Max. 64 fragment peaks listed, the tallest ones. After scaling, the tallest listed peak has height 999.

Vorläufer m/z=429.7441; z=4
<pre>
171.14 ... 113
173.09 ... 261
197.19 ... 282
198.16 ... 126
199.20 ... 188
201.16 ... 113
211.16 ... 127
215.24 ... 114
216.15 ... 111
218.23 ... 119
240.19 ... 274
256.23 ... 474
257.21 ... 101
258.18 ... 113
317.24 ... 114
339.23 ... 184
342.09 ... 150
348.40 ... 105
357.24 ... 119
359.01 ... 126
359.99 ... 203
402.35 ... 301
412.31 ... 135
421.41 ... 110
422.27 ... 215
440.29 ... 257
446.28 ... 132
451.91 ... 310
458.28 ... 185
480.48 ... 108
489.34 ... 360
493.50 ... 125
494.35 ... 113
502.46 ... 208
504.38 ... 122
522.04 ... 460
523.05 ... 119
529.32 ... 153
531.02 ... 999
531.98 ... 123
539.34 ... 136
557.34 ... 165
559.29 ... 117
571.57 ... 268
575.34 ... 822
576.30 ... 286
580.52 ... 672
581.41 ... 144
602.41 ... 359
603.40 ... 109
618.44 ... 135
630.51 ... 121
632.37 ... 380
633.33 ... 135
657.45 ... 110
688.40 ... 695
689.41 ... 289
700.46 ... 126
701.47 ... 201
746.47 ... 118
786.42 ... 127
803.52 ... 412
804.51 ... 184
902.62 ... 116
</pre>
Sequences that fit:
1. ELNTVVGTVGKDEVKK - firm, 99%
Mods: none
Precursor error: +0.5 ppm
Matched intensity: 32%
Precursor neutral mass: 1714.947 Da
Order not shown by the fragments: E1-T4, D12-K16
What each peak is: 531.02: y10^2+, 580.52: y11^2+, 803.52: y7, 451.91: y8^2+, 402.35: y7^2+, 440.29: b4-H2O, 502.46: y9^2+, 458.28: b4, 339.23: b3-H2O, 804.51: y7 isotope, 557.34: b5, 539.34: b5-H2O, 618.44: y5, 357.24: b3 or y3-NH3, 746.47: y6, 902.62: y8, 258.18: y2-NH3

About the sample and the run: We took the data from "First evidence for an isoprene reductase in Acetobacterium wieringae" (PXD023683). The sample: organism: enrichment culture (Acetobacterium wieringae and Comamonas sp.); material: cells; medium: H2/bicarbonate minimal medium; treatment: no isoprene; time: 10 days. Digested with trypsin. Fragmentation: HCD; instrument: Orbitrap Fusion Lumos. Fragment m/z values are accurate only to about 0.5.